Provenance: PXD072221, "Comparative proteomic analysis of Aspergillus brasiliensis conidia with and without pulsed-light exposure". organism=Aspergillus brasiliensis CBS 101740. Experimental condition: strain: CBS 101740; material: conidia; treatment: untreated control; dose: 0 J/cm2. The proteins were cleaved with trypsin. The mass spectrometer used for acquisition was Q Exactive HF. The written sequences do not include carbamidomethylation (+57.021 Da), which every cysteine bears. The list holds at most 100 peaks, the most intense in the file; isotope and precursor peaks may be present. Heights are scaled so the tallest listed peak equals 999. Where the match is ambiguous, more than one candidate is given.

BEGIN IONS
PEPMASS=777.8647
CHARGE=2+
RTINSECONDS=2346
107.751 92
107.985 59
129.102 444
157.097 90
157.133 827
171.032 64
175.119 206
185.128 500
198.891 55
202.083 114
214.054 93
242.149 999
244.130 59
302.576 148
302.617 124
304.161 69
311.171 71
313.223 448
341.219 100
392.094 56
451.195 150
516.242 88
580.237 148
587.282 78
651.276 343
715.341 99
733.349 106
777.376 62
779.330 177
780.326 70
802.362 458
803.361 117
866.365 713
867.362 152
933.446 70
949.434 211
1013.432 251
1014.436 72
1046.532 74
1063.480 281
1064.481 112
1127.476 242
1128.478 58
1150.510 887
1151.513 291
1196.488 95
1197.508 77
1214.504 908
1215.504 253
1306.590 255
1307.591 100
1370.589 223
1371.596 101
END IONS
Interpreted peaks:
| m/z | ion |
|---|---|
| 129.102 | GV-CO internal |
| 157.097 | GV internal |
| 157.133 | a2 |
| 175.119 | y1 |
| 185.128 | b2 |
| 202.083 | SN internal |
| 242.149 | b3 |
| 244.130 | GVS internal |
| 304.161 | y2 |
| 313.223 | a4 |
| 341.219 | b4 |
| 451.195 | y3 |
| 516.242 | y4-CH4SO |
| 580.237 | y4 |
| 651.276 | y5 |
| 733.349 | y13-H2O^2+ |
| 802.362 | y7-CH4SO |
| 803.361 | y7-CH4SO M+1 |
| 866.365 | y7 |
| 867.362 | y7 M+1 |
| 949.434 | y8-CH4SO |
| 1013.432 | y8 |
| 1014.436 | y8 M+1 |
| 1063.480 | y9-CH4SO |
| 1064.481 | y9-CH4SO M+1 |
| 1127.476 | y9 |
| 1128.478 | y9 M+1 |
| 1150.510 | y10-CH4SO |
| 1151.513 | y10-CH4SO M+1 |
| 1196.488 | y10-H2O |
| 1214.504 | y10 |
| 1215.504 | y10 M+1 |
| 1370.589 | y12 |
| 1371.596 | y12 M+1 |
Hits:
  AIGVSNFSQAEM(ox)ER [99%]
Chemical formula: C64H103N19O24S; Error: +0.3 ppm; Cleavages seen: 11 of 13; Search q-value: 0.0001; From protein: D-xylose reductase [NAD(P)H] (ASPBRDRAFT_174976, A0A1L9UR43); Species: Aspergillus brasiliensis; Neutral mass: 1553.715 Da